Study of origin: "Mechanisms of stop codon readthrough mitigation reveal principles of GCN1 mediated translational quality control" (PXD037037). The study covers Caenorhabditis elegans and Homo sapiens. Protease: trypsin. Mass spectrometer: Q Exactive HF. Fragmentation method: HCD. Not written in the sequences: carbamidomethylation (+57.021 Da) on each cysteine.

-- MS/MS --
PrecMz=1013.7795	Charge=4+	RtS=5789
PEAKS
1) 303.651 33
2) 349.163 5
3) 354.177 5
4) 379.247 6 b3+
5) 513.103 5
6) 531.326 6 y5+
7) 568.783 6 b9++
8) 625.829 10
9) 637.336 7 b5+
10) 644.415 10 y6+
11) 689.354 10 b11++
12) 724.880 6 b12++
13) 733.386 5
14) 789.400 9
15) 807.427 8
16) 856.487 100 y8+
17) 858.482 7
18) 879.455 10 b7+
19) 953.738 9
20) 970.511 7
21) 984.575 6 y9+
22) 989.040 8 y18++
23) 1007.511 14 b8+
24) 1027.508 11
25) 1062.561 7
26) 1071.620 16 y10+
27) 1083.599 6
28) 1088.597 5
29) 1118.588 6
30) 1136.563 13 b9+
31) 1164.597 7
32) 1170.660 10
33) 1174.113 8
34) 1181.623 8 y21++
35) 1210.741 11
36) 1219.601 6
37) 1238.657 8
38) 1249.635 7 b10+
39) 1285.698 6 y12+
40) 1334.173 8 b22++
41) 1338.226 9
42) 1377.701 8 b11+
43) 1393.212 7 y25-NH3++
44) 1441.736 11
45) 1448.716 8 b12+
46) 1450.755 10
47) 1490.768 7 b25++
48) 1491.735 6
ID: KLHEEEIQELQAQIQEQHVQIDVDVSKPDLTAALR as its M+1 isotope 80%
Observed mass: 4051.089 Da (M+1 peak)